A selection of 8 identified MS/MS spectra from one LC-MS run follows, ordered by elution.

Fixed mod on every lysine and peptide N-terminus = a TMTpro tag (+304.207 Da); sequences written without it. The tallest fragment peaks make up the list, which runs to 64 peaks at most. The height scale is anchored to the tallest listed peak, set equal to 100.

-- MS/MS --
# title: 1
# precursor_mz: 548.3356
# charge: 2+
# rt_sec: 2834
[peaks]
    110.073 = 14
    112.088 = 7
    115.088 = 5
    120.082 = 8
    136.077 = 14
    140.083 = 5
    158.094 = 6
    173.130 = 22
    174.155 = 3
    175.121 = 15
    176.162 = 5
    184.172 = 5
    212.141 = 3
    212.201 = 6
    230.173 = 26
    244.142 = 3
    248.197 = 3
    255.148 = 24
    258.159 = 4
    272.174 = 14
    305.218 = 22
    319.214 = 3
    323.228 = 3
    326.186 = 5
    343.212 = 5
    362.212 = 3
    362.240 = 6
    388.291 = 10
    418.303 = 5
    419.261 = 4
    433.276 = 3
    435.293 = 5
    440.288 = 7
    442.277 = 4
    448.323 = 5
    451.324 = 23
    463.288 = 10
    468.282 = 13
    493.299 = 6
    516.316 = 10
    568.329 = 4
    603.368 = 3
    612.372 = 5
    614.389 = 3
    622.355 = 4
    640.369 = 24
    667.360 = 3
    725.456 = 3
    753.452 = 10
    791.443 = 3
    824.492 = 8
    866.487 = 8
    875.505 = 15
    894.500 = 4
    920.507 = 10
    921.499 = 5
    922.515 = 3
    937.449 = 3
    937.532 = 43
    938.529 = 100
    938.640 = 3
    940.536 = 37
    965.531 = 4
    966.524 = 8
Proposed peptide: STFIAPR (95%)
Elemental formula: C44[13C]7H83N11[15N]2O13 | Calculated monoisotopic mass: 1094.6409 Da | Mass error: +14.4 ppm | Protein match: Cerebellin-1 (Cbln1, Q9R171) | Position in protein: 102-108
Ions assigned: 112.088 -> Imm-R-NH3 | 120.082 -> Imm-F | 158.094 -> y1-NH3 | 175.121 -> y1 | 255.148 -> y2-NH3 | 272.174 -> y2 | 305.218 -> tag ion | 326.186 -> y3-NH3 | 343.212 -> y3 | 362.212 -> int. TFI | 493.299 -> b2 | 603.368 -> y5 | 612.372 -> a3 | 622.355 -> b3-H2O | 640.369 -> b3 | 725.456 -> a4 | 753.452 -> b4 | 824.492 -> b5

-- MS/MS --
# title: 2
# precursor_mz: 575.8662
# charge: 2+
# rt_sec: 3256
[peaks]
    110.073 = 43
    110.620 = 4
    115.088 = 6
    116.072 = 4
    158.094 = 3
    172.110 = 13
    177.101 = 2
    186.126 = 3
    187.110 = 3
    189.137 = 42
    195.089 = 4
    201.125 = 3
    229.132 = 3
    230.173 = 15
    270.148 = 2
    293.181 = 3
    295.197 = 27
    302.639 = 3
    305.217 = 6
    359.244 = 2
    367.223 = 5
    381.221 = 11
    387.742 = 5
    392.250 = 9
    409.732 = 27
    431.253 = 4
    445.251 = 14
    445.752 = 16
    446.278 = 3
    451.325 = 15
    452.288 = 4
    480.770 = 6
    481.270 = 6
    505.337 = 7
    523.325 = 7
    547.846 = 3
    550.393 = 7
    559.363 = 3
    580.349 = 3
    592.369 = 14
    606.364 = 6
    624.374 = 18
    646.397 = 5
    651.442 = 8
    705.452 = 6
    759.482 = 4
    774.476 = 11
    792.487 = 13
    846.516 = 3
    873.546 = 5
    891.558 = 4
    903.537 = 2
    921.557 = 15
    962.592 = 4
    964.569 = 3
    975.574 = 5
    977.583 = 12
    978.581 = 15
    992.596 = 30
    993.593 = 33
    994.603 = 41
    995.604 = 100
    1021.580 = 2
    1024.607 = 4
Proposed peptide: SLSLSLAR (90%)
Elemental formula: C44[13C]7H92N12[15N]2O15 | Calculated monoisotopic mass: 1149.7042 Da | Mass error: +11.8 ppm | Protein match: Adhesion G-protein coupled receptor V1 (Adgrv1, Q8VHN7) | Position in protein: 537-544
Ions assigned: 158.094 -> y1-NH3 | 229.132 -> y2-NH3 | 305.217 -> tag ion | 359.244 -> y3 | 392.250 -> b1 | 446.278 -> y4 | 505.337 -> b2 | 559.363 -> y5 | 592.369 -> b3 | 646.397 -> y6 | 705.452 -> b4 | 759.482 -> y7 | 774.476 -> b5-H2O | 792.487 -> b5

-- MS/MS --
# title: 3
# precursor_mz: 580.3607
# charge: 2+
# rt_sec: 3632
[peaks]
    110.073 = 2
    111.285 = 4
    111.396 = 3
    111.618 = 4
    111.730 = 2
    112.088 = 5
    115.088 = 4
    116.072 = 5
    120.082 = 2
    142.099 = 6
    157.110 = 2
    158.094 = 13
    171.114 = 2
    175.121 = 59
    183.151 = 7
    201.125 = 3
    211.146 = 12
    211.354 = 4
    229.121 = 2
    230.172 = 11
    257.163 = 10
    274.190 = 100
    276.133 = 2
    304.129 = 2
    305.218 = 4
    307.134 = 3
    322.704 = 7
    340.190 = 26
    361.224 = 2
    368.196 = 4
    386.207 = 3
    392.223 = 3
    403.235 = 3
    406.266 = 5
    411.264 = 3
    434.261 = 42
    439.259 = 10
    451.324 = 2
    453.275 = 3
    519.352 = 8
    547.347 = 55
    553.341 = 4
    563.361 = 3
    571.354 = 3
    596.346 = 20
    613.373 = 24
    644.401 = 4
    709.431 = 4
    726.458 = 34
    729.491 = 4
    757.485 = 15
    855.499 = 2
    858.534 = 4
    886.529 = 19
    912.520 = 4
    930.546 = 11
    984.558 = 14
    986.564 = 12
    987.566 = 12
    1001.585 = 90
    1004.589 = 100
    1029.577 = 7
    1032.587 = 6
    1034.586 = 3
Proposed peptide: EIPLEVR (95%)
Elemental formula: C46[13C]7H91N11[15N]2O15 | Calculated monoisotopic mass: 1158.6933 Da | Mass error: +11.7 ppm
Ions assigned: 112.088 -> Imm-R-NH3 | 157.110 -> y1-H2O | 158.094 -> y1-NH3 | 175.121 -> y1 | 183.151 -> int. IP-CO | 201.125 -> int. EV-CO | 211.146 -> int. IP | 229.121 -> int. EV | 257.163 -> y2-NH3 | 274.190 -> y2 | 305.218 -> tag ion | 340.190 -> int. PLE | 386.207 -> y3-NH3 | 403.235 -> y3 | 406.266 -> a1 | 434.261 -> b1 | 439.259 -> int. PLEV | 453.275 -> int. IPLE | 519.352 -> a2 | 547.347 -> b2 | 571.354 -> precursor-H2O²⁺ | 596.346 -> y5-NH3 | 613.373 -> y5 | 644.401 -> b3 | 709.431 -> y6-NH3 | 726.458 -> y6 | 729.491 -> a4 | 757.485 -> b4 | 858.534 -> a5 | 886.529 -> b5

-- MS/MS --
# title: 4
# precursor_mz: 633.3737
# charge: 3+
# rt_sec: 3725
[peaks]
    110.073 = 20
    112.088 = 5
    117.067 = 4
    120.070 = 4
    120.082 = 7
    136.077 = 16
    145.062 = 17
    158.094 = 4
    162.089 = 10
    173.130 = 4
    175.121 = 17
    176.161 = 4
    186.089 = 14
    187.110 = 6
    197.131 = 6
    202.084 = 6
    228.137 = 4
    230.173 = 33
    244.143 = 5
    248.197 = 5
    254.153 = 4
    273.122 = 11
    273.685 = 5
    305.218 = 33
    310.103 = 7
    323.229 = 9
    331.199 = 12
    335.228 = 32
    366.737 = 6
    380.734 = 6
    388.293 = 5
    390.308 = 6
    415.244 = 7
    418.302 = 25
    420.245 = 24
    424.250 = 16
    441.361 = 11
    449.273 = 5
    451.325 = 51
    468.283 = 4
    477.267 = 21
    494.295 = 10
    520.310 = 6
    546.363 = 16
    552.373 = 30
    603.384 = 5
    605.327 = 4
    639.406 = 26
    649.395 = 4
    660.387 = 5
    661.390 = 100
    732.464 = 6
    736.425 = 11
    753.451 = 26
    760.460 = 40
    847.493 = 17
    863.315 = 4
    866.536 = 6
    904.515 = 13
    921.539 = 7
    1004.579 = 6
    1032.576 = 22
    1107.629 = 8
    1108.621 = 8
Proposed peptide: LQDVSGQLNSTK (99%)
Elemental formula: C69[13C]14H142N18[15N]4O27 | Calculated monoisotopic mass: 1897.0766 Da | Mass error: +11.9 ppm | Protein match: Bromodomain-containing protein 2 (Brd2, Q7JJ13) | Position in protein: 738-749
Ions assigned: 117.067 -> int. SG-CO | 145.062 -> int. SG | 158.094 -> int. GQ-CO | 186.089 -> int. GQ | 187.110 -> int. VS | 202.084 -> int. NS | 228.137 -> int. LN | 273.122 -> int. SGQ | 305.218 -> tag ion | 390.308 -> a1 | 418.302 -> b1 | 451.325 -> y1 | 546.363 -> b2 | 552.373 -> y2 | 639.406 -> y3 | 661.390 -> b3 | 732.464 -> a4 | 736.425 -> y4-NH3 | 753.451 -> y4 | 760.460 -> b4 | 847.493 -> b5 | 866.536 -> y5 | 904.515 -> b6 | 1004.579 -> a7 | 1032.576 -> b7

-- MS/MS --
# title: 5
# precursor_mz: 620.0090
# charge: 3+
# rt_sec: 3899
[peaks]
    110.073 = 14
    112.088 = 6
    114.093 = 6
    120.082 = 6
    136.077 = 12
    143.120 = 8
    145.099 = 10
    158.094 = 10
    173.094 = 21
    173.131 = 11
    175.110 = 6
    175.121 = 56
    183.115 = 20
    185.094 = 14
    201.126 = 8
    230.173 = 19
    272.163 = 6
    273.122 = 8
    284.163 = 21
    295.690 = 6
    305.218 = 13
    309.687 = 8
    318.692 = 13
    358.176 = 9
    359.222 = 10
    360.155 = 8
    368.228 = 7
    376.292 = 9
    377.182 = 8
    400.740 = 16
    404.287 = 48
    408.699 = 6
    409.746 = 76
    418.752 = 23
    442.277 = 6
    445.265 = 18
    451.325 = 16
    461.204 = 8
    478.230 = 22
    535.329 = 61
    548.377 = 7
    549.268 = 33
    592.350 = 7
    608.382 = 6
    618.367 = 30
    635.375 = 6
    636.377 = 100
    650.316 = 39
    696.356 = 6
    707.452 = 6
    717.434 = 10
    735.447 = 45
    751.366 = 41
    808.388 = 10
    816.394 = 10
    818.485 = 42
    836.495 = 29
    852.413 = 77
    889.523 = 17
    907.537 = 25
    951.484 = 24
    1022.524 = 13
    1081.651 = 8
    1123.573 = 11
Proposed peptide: VMTVTAVTTTATSDR (99%)
Elemental formula: C71[13C]7H137N19[15N]2O28S | Calculated monoisotopic mass: 1856.9838 Da | Mass error: +11.5 ppm | Protein match: Hepatoma-derived growth factor-related protein 2 (Hdgfl2, Q3UMU9) | Position in protein: 125-139
Ions assigned: 112.088 -> Imm-R-NH3 | 145.099 -> int. TA-CO | 158.094 -> y1-NH3 | 173.094 -> int. TA | 173.131 -> int. TV-CO | 175.121 -> y1 | 183.115 -> int. TV-H2O | 201.126 -> int. TV | 272.163 -> int. VTA | 273.122 -> y2-NH3 | 305.218 -> tag ion | 360.155 -> y3-NH3 | 376.292 -> a1 | 377.182 -> y3 | 404.287 -> b1 | 461.204 -> y4-NH3 | 478.230 -> y4 | 535.329 -> b2 | 549.268 -> y5 | 608.382 -> a3 | 618.367 -> b3-H2O | 636.377 -> b3 | 650.316 -> y6 | 707.452 -> a4 | 717.434 -> b4-H2O | 735.447 -> b4 | 751.366 -> y7 | 818.485 -> b5-H2O | 836.495 -> b5 | 852.413 -> y8 | 889.523 -> b6-H2O | 907.537 -> b6 | 951.484 -> y9 | 1022.524 -> y10 | 1123.573 -> y11

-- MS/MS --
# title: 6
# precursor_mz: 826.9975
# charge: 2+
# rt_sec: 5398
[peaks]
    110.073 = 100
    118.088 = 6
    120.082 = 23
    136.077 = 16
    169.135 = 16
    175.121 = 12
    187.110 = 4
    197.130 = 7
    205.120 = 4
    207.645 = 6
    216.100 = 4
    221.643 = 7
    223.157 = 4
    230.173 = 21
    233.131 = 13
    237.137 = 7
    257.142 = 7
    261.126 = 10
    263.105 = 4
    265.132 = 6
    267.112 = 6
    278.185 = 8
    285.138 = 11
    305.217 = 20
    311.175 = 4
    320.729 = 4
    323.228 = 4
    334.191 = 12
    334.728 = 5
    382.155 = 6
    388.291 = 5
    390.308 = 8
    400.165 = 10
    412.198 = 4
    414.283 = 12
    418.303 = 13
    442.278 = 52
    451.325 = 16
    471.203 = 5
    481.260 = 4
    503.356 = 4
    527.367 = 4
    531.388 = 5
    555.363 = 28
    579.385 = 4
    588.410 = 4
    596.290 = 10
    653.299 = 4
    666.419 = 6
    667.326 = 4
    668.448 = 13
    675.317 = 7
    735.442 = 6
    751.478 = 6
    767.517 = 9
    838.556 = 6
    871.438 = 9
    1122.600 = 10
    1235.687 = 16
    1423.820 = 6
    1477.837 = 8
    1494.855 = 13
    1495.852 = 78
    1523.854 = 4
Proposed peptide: ILGYLNSNVLSR (90%)
Elemental formula: C68[13C]7H126N18[15N]2O21 | Calculated monoisotopic mass: 1651.9582 Da | Mass error: +13.5 ppm | Protein match: Sodium-dependent neutral amino acid transporter SLC6A17 (Slc6a17, Q8BJI1) | Position in protein: 374-385
Ions assigned: 136.077 -> Imm-Y | 175.121 -> y1 | 305.217 -> tag ion | 390.308 -> a1 | 418.303 -> b1 | 531.388 -> b2 | 588.410 -> b3 | 751.478 -> b4 | 1122.600 -> y10 | 1235.687 -> y11

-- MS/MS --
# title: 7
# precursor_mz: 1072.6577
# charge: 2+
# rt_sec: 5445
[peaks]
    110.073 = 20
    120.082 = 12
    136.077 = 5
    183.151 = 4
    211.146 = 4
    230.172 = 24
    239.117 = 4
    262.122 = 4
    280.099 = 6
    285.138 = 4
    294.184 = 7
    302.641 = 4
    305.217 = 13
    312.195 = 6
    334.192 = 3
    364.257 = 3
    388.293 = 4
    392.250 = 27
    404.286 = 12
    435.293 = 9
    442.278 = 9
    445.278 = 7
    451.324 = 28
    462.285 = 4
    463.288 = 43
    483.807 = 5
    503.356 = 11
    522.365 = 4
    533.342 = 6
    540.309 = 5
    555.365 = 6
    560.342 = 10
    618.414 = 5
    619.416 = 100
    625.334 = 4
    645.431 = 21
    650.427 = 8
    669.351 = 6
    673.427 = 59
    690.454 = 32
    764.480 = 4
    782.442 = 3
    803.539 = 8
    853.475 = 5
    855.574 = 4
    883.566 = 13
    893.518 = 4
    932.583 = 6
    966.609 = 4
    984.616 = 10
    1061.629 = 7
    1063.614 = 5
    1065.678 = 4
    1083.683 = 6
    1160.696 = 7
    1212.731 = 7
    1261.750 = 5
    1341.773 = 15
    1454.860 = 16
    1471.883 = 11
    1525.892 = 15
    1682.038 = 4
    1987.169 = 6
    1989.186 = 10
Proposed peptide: SAPLPLTVEELAPAK (99%)
Elemental formula: C86[13C]14H168N18[15N]4O28 | Calculated monoisotopic mass: 2143.2750 Da | Mass error: +12.1 ppm | Protein match: MKIAA0670 protein (Acin1, Q80TU6) | Position in protein: 466-480
Ions assigned: 183.151 -> int. PL-CO | 211.146 -> int. PL | 294.184 -> int. PLT-H2O | 305.217 -> tag ion | 312.195 -> int. PLT | 364.257 -> a1 | 392.250 -> b1 | 435.293 -> a2 | 445.278 -> b2-H2O | 451.324 -> y1 | 463.288 -> b2 | 522.365 -> y2 | 540.309 -> int. PLTVE | 560.342 -> b3 | 619.416 -> y3 | 645.431 -> a4 | 669.351 -> int. PLTVEE | 673.427 -> b4 | 690.454 -> y4 | 803.539 -> y5 | 855.574 -> a6 | 883.566 -> b6 | 932.583 -> y6 | 966.609 -> b7-H2O | 984.616 -> b7 | 1061.629 -> y7 | 1065.678 -> b8-H2O | 1083.683 -> b8 | 1160.696 -> y8 | 1212.731 -> b9 | 1261.750 -> y9 | 1341.773 -> b10 | 1454.860 -> b11 | 1471.883 -> y11 | 1525.892 -> b12

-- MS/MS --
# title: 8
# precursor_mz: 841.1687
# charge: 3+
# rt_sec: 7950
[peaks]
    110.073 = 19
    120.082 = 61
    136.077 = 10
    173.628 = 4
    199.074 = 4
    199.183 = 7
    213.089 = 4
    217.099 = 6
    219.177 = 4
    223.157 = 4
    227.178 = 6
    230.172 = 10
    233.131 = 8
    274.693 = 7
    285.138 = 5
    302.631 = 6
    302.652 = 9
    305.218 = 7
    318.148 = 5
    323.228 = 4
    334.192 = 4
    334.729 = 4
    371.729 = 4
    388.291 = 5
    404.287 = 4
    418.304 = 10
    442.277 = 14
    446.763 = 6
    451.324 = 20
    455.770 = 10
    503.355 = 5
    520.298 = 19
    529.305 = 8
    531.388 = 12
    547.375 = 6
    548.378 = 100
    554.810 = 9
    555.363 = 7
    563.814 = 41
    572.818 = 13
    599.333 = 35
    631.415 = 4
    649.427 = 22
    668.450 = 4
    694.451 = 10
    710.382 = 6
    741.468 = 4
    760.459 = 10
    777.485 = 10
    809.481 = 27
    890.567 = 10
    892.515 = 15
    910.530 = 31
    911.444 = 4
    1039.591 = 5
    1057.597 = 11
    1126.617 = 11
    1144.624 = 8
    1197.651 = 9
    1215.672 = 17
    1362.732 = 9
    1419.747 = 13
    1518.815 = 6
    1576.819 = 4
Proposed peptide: LLYDTFSAFGVILQTPK (99%)
Elemental formula: C108[13C]14H191N21[15N]4O31 | Calculated monoisotopic mass: 2520.4489 Da | Mass error: +14.0 ppm | Protein match: Splicing factor 3B subunit 4 (Sf3b4, Q8QZY9) | Position in protein: 115-131
Ions assigned: 120.082 -> Imm-F | 136.077 -> Imm-Y | 199.183 -> int. IL-CO | 227.178 -> int. IL | 274.693 -> y2²⁺ | 305.218 -> tag ion | 418.304 -> b1 | 451.324 -> y1 | 531.388 -> b2 | 548.378 -> y2 | 631.415 -> y3-H2O | 649.427 -> y3 | 694.451 -> b3 | 760.459 -> y4-NH3 | 777.485 -> y4 | 809.481 -> b4 | 890.567 -> y5 | 892.515 -> b5-H2O | 910.530 -> b5 | 1039.591 -> b6-H2O | 1057.597 -> b6 | 1126.617 -> b7-H2O | 1144.624 -> b7 | 1197.651 -> b8-H2O | 1215.672 -> b8 | 1362.732 -> b9 | 1419.747 -> b10 | 1518.815 -> b11

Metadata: The sample analysed here came from Mus musculus. The study used XRNAX RNA-protein interactome capture after UV crosslinking of mouse brain homogenates to profile RNA-bound proteins in dysmyelinated (shiverer) brain compared with wild type, alongside whole brain proteomics. Homogenization by cryo-pulverization or Dounce homogenization was also compared. Samples were TMT-multiplexed, so each run holds several conditions. The sample: material: whole brain. Digestion enzyme: trypsin. Instrument used: Q Exactive HF-X. Fragmentation used: HCD.